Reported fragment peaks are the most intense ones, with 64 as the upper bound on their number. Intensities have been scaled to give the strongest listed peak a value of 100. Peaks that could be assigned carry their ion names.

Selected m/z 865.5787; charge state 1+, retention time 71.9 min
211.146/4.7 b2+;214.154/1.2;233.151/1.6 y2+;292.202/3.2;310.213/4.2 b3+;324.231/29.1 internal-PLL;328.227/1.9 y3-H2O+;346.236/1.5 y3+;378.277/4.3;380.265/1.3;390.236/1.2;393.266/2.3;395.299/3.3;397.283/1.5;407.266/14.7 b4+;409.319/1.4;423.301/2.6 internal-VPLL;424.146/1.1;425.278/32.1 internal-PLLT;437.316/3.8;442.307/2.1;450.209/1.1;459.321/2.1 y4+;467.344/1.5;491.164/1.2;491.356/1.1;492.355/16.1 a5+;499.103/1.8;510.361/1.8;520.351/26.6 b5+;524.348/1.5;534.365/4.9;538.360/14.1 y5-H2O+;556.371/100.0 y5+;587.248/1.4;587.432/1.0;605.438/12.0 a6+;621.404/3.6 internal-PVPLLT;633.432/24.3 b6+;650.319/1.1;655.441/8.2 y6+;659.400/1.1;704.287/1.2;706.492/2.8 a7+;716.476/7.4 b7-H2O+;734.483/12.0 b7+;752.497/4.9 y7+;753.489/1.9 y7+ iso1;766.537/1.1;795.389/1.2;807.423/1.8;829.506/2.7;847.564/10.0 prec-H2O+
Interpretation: LPVPLLTI (99%)
Mods: none; Formula: C43H76N8O10; Share of listed intensity explained: 86%; Cleavages seen: 7 of 7

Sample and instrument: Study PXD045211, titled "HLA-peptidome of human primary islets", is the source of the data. The sample was sourced from Homo sapiens. Recorded for this sample: material: pancreatic islets; clinical group: non-diabetic donor; treatment: none (untreated); extract: HLA class I-bound peptides (W6/32 immunoprecipitation). These peptides were analyzed without prior protease digestion. Mass spectrometer used: timsTOF SCP.